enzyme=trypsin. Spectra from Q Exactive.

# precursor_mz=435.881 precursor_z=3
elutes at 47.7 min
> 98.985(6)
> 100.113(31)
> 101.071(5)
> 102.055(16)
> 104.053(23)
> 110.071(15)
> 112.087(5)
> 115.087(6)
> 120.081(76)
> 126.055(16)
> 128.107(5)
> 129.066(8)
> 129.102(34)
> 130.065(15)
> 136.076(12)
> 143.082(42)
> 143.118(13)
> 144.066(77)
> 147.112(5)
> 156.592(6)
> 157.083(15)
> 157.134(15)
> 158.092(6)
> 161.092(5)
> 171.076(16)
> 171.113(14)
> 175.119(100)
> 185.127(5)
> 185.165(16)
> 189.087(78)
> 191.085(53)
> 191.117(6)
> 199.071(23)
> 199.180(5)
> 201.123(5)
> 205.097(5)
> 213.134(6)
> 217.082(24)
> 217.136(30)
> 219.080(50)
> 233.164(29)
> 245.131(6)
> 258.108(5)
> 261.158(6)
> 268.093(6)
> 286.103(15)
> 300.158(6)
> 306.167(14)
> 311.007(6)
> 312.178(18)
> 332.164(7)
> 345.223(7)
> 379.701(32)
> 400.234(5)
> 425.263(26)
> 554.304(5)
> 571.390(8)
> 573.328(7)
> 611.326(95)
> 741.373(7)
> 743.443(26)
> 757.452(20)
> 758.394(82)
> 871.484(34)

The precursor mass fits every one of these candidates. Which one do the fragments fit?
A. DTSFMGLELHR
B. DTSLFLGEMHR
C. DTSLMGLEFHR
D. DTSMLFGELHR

Answer: D (DTSMLFGELHR). Per candidate, the matched b and y ions number 7 for A, 4 for B, 6 for C and 12 for D.

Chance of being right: 0.99
Fragment matches:
- 175.119: y1
- 611.326: y5
- 758.394: y6
- 189.087: a2
- 120.081: imm. F
- 191.085: SM-CO internal
- 219.080: SM internal
- 871.484: y7
- 379.701: y6(2+)
- 217.136: ML-CO internal
- 233.164: LF-CO internal
- 425.263: y3
- 217.082: b2
- 199.071: b2-H2O
- 104.053: imm. M
- 312.178: y2
- 102.055: imm. E
- 110.071: imm. H
- 286.103: b3-H2O
- 306.167: y5(2+)
- 332.164: SML internal
- 741.373: y6-NH3
- 300.158: GEL internal
- 213.134: y3(2+)
- 261.158: LF internal
- 156.592: y2(2+)
- 158.092: y1-NH3
- 245.131: ML internal
- 554.304: y4
- 205.097: FG internal
- 112.087: imm. R-NH3